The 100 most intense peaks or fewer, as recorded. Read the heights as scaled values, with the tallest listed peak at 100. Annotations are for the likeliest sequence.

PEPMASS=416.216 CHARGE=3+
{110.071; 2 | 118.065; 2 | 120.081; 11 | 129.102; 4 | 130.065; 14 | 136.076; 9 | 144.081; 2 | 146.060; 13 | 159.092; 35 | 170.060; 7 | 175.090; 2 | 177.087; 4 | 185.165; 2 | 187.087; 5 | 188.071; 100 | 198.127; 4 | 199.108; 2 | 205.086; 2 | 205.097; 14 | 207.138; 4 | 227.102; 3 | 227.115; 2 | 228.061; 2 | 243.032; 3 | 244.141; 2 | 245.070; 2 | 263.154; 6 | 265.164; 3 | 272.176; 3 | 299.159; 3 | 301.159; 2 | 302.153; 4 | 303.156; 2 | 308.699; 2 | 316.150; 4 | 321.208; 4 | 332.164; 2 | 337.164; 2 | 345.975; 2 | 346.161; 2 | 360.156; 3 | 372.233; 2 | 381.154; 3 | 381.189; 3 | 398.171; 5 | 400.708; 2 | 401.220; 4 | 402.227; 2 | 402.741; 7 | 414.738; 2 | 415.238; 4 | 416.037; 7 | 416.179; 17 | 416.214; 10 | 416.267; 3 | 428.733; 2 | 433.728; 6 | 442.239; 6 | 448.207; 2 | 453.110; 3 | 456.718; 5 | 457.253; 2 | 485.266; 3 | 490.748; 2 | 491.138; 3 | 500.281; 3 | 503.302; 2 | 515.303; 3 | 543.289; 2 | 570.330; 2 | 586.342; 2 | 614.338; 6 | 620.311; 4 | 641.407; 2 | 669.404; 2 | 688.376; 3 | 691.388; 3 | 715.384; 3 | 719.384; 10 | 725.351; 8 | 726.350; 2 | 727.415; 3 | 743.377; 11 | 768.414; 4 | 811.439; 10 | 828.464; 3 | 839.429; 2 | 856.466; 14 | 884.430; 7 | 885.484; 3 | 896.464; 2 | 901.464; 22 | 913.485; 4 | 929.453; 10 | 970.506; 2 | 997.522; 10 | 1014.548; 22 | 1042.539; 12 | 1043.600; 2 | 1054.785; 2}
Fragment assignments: y1+ at 205.097; b2+ at 244.141; b3+ at 372.233; b5+ at 614.338; b6+ at 743.377; b7+ at 929.453; b8+ at 1042.539; y1-H2O+ at 187.087; b2-NH3+ at 227.115; b5-NH3++ at 299.159; b7-NH3++ at 456.718; a5+ at 586.342; a6+ at 715.384; a7+ at 901.464; a8+ at 1014.548; parent+++ at 416.214; Imm-W at 159.092
Putative IDs:
- RSKNQEWLW (secure, 99%)
Molecular formula: C57H83N17O15; Calculated monoisotopic mass: 1245.6255 Da; Explained intensity: 28%; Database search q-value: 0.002; Protein: Aryl hydrocarbon receptor nuclear translocator (ARNT, P27540); Taxon: Homo sapiens

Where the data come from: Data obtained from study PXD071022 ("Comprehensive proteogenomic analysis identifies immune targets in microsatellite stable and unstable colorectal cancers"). Organism of origin: Homo sapiens. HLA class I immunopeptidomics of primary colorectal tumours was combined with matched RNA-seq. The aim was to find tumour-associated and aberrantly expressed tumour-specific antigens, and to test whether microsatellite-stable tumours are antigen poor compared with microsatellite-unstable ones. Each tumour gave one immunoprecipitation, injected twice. Sample conditions: material: primary tumor tissue (colon); clinical group: colorectal adenocarcinoma; extract: HLA class I peptides (W6/32 immunoprecipitation). No digest: the peptides were measured without adding a protease. Instrument: Orbitrap Ascend.